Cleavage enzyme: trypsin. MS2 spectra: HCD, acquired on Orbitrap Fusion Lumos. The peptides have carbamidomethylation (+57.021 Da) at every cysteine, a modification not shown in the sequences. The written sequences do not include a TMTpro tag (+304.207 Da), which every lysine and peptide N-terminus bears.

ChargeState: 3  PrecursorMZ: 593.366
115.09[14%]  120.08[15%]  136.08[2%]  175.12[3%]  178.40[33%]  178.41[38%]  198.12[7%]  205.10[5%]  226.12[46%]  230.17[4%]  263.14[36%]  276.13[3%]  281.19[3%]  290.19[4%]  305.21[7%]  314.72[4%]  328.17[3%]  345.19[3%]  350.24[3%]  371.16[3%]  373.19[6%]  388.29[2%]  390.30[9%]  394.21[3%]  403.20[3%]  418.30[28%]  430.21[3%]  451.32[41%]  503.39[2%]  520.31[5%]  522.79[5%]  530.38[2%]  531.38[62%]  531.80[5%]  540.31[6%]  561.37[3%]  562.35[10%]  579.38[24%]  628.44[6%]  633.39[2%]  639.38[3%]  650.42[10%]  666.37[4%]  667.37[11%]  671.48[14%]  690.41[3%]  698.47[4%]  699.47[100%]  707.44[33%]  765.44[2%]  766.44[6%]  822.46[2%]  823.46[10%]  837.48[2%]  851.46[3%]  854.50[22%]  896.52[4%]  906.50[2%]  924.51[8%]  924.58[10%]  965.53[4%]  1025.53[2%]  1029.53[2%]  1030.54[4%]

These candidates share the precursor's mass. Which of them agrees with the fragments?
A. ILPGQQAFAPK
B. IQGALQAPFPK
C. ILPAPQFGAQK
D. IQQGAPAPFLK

Option C: ILPAPQFGAQK. Compare the matched b and y ions: 4 for A, 2 for B, 12 for C and 2 for D.

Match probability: 0.99
Explained peaks: imm(F) (120.08), int. PQ-28 (198.12), int. FG (205.10), int. PQ (226.12), int. QF (276.13), y(2)^2 (290.19), tag ion (305.21), int. PQF (373.19), a(1) (390.30), int. PAPQ (394.21), b(1) (418.30), int. PQFG (430.21), y(1) (451.32), a(2) (503.39), b(2) (531.38), y(7)-17^2 (531.80), y(7)^2 (540.31), y(2)-18 (561.37), y(2)-17 (562.35), y(2) (579.38), b(3) (628.44), y(3)-17 (633.39), y(3) (650.42), a(4) (671.48), y(4)-17 (690.41), b(4) (699.47), y(4) (707.44), y(5)-17 (837.48), y(5) (854.50), b(6) (924.58), y(6)-17 (965.53)